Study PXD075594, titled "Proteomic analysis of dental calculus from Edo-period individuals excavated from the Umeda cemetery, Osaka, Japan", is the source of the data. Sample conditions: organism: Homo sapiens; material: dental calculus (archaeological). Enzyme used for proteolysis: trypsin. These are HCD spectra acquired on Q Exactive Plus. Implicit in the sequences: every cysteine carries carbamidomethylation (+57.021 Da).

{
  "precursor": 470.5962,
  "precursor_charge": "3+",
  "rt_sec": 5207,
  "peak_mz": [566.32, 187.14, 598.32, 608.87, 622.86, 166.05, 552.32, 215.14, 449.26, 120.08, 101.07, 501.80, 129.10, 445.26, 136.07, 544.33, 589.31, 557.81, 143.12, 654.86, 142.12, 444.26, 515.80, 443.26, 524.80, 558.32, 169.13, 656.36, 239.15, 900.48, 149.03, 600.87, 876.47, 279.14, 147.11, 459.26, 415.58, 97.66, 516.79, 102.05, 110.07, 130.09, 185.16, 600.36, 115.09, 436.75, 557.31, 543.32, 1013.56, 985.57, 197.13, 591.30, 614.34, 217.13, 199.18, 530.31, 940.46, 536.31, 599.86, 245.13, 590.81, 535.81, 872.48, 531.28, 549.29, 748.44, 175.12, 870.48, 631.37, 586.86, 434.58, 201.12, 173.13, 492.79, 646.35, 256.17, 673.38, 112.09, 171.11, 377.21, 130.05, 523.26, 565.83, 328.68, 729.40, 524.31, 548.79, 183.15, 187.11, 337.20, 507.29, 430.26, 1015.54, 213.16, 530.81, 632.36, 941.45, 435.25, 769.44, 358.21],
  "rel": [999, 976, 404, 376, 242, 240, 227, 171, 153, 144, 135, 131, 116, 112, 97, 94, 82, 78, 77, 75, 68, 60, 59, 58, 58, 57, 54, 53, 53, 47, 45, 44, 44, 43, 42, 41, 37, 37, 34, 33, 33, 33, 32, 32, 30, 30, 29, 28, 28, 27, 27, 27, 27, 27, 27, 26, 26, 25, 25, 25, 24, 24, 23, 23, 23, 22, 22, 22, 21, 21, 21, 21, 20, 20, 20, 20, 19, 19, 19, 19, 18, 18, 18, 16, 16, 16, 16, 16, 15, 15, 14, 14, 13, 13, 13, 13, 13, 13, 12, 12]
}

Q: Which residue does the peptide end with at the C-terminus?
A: Methionine (M).

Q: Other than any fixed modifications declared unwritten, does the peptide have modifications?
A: Yes: oxidation on M11.

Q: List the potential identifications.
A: TIVRFNRPFLM[Oxidation]
How sure: 99%

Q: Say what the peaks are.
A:
ion	m/z
y1-CH4SO	102.05
R-NH3 immonium	112.09
F immonium	120.08
y1	166.05
internal IV-CO	185.16
a2	187.14
b2-H2O	197.13
internal IV	213.16
b2	215.14
internal PF-CO	217.13
internal PF	245.13
internal VR	256.17
y2	279.14
internal PFL	358.21
b7-H2O(2+)	435.25
b7(2+)	444.26
p-CH4SO(3+)	449.26
y4-CH4SO	459.26
b8(2+)	492.79
y8-CH4SO(2+)	516.79
y4	523.26
y8(2+)	548.79
b9-H2O(2+)	557.31
b9-NH3(2+)	557.81
b9(2+)	566.32
y9(2+)	598.32
b10-NH3(2+)	614.34
b10(2+)	622.86
y10-NH3(2+)	646.35
y10(2+)	654.86
y6-CH4SO	729.40
b7-NH3	870.48
y7-CH4SO	876.47
y7	940.46

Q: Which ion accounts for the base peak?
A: The annotation at m/z 566.32 is b9(2+), which stands for the first 9 residues (TIVRFNRPF), charge 2+.

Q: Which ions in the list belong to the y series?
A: y1, y2, y4, y7, y8, y9 and y10.